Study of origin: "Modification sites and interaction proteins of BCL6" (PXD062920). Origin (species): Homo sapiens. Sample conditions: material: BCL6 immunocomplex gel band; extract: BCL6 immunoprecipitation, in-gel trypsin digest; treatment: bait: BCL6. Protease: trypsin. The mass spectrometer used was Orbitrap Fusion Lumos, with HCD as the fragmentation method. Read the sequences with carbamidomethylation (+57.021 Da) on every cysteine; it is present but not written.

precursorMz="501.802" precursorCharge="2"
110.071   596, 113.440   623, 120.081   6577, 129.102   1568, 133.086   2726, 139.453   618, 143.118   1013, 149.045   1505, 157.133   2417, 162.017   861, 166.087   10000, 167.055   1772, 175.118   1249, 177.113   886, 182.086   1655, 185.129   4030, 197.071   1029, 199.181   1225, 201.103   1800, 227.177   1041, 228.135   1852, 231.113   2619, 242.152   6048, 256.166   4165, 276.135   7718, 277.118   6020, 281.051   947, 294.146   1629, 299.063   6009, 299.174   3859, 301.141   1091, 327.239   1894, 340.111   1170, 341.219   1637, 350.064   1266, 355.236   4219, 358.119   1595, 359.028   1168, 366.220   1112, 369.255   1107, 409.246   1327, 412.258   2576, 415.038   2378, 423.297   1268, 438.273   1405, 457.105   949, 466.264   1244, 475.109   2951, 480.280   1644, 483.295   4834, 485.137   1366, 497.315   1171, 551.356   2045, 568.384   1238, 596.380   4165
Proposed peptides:
  LAAVQLLQF - very high, 99%
Modifications: none | Formula: C48H79N11O12 | Intensity explained: 57% | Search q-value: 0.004 | Protein: Testis-expressed protein 10 (TEX10, Q9NXF1) | Measured neutral mass: 1001.589 Da | Stretches of unproven order: L1-A2
Peak identities: 120.081 immonium F; 157.133 a2; 166.087 y1; 185.129 b2; 242.152 internal AAV; 256.166 b3; 276.135 y2-H2O; 277.118 y2-NH3; 294.146 y2; 299.174 internal AVQ; 327.239 a4; 341.219 internal VQL; 355.236 b4; 412.258 internal AVQL; 466.264 b5-NH3; 483.295 b5; 568.384 a6; 596.380 b6